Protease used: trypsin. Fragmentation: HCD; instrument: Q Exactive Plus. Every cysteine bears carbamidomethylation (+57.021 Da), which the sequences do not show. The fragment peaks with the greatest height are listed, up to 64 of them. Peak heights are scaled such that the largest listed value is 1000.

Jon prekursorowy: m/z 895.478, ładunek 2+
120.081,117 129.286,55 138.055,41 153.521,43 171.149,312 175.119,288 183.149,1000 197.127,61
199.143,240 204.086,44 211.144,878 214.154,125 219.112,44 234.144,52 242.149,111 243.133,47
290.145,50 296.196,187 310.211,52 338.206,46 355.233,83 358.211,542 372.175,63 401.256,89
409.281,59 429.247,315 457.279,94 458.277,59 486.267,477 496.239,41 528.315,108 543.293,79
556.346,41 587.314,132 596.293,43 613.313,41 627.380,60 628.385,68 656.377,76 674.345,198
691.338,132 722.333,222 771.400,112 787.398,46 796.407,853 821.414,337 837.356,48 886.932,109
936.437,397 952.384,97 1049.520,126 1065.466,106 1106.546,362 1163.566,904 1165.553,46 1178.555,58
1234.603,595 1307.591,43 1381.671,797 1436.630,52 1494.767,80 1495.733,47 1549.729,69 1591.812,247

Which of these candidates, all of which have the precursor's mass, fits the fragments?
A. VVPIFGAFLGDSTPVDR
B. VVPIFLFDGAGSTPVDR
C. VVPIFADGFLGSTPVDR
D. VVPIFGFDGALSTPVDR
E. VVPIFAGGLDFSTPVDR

E, i.e. VVPIFAGGLDFSTPVDR. b and y ions with a match: 16 for A, 15 for B, 17 for C, 15 for D and 21 for E.

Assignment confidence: 0.99
Annotation:
  120.08 imm(F)
  171.15 a2
  175.12 y1
  183.15 internal-PI-28
  197.13 internal-VP
  199.14 b2
  211.14 internal-PI
  219.11 internal-FA
  290.15 y2
  296.20 b3
  310.21 internal-VPI
  358.21 internal-PIF
  409.28 b4
  429.25 internal-PIFA
  457.28 internal-VPIF
  486.27 y4
  543.29 internal-PIFAGG
  556.35 b5
  587.31 y5
  627.38 b6
  674.35 y6
  691.34 y13^2+
  787.40 y15-18^2+
  796.41 y15^2+
  821.41 y7
  936.44 y8
  1049.52 y9
  1106.55 y10
  1163.57 y11
  1234.60 y12
  1381.67 y13
  1494.77 y14
  1591.81 y15
Probable second peptide in the scan: QLLEELLDDPEFDSK, 2+, precursor 895.94. Ions: y2 234.14, b2 242.15, b3 355.23, y4 496.24, b5 613.31, y6 722.33, y7 837.36, y8 952.38, y9 1065.47, y10 1178.56, y11 1307.59, y13 1549.73